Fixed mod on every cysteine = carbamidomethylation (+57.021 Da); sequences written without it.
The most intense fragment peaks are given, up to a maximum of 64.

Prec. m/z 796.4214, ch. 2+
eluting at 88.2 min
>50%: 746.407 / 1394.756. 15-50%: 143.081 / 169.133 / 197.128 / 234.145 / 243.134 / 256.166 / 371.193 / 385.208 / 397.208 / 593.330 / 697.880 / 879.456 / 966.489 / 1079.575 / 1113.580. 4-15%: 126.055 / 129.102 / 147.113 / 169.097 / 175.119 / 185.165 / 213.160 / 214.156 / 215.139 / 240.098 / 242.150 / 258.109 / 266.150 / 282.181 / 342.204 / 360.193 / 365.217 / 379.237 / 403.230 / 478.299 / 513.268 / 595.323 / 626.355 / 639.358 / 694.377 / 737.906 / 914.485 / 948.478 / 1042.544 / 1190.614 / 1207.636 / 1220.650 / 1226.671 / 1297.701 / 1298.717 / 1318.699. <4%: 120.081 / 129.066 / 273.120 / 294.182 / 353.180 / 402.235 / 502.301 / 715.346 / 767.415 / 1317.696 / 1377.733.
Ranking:
#1 [Carbamyl]-VLEQLSGQTPVYSK, very likely, 90%
Mods: carbamylation on the N-terminus | Molecular formula: C70H114N18O24 | Error: +1.8 ppm | Explained intensity: 40% | Cleavages seen: 11 of 13 | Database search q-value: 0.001 | Precursor neutral mass: 1590.828 Da | Residues whose order the peaks leave open: G7-Q8, P10-V11
Matched peaks:
y1 +K	147.113
y2 +S	234.145
y3 +Y	397.208
y5 +PV	593.330
y6 +T	694.377
y8 +GQ	879.456
y9 +S	966.489
y10 +L	1079.575
y11 +Q	1207.636
b1 +[Carbamyl]-V	143.081
b2 +L	256.166
b3 +E	385.208
b4 +Q	513.268
b5 +L	626.355
y1-H2O	129.102
y9-H2O	948.478
y11-NH3	1190.614
SGQ internal	273.120
LEQ-H2O internal	353.180
PVY internal	360.193
LEQ internal	371.193

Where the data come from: Sample from Sporothrix sp. Extracellular vesicles were isolated from two sporotrichosis agents, Sporothrix brasiliensis and Sporothrix schenckii, grown on solid medium, and their protein cargo was characterised by label-free proteomics to find shared and species-specific components. Three biological replicates per species were run, mostly in technical duplicate. Digestion: trypsin. Recorded with HCD fragmentation (instrument: Orbitrap Exploris 480).